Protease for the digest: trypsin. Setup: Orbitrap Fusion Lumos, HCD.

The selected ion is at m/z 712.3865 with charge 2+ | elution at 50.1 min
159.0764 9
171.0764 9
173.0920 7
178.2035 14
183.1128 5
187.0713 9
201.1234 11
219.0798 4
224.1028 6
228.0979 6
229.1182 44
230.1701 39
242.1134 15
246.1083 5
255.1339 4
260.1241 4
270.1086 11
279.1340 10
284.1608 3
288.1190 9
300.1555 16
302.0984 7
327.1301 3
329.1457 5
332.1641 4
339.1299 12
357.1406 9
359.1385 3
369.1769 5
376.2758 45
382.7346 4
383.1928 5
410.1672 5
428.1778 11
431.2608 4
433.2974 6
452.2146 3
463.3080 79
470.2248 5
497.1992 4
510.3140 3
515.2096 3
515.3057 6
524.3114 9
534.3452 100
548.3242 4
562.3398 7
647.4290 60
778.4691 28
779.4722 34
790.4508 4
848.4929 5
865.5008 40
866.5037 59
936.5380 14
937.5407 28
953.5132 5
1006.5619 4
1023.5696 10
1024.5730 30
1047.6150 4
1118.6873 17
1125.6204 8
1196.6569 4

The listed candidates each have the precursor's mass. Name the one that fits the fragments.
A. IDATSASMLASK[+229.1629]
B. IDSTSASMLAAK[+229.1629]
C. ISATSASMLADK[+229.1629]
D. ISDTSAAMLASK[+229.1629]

(A)

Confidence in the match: 99%
Assigned peaks: y1 at 376.28; y2 at 463.31; y3 at 534.35; y4 at 647.43; y5 at 778.47; y6 at 865.50; y7 at 936.54; y8 at 1023.57; b2 at 229.12; b3 at 300.16; b4-H2O at 383.19; b5-H2O at 470.22; a2 at 201.12; internal SA at 159.08; internal AT at 173.09; internal DA at 187.07; internal SM at 219.08; internal SAS-H2O at 228.10; internal ATS-H2O at 242.11; internal SAS at 246.11; internal ATS at 260.12; internal DAT-H2O at 270.11; internal DAT at 288.12; internal SML at 332.16; tag ion at 230.17